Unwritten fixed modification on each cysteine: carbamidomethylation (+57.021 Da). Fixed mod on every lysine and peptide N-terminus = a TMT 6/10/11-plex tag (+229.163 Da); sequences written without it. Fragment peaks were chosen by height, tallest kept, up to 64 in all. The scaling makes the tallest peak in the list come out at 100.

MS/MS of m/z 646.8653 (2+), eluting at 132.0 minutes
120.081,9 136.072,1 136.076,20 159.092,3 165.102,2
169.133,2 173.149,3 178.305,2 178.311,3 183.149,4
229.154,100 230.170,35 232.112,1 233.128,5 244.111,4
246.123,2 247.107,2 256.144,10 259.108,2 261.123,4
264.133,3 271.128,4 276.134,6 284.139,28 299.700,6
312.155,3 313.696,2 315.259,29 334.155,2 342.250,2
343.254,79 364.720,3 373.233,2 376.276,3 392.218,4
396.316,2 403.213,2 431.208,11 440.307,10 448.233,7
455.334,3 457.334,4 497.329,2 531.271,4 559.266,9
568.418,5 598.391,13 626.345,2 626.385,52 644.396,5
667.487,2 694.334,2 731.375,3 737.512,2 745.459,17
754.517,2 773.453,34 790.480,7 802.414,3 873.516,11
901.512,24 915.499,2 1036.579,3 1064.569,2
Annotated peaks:
120.081 imm. F
136.076 imm. Y
159.092 imm. W
229.154 y2
230.170 whole tag
233.128 int YP-CO
256.144 int PW-CO
261.123 int YP
276.134 int FQ
284.139 int PW
315.259 a1
334.155 int WF
343.254 b1
392.218 y3
431.208 int PWF
440.307 b2
559.266 int PWFQ
598.391 a3
626.385 b3
745.459 a4
773.453 b4
873.516 a5
901.512 b5
1036.579 a6
1064.569 b6
Candidate: IPWFQYPI (0.95)
Formula: C64[13C]4H94N11[15N]O13
Calculated mass: 1291.7168 Da
Error: -0.6 ppm
Intensity explained: 82%
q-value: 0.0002
Protein's organism: Mus musculus
Measured neutral mass: 1291.716 Da
Order not fixed by the main ion series: P7-I8

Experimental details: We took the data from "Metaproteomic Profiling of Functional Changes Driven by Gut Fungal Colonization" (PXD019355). Sample origin: Mus musculus. Recorded for this sample: material: jejunal tissue. The proteins underwent trypsin digestion. Setup: Orbitrap Fusion Lumos, HCD.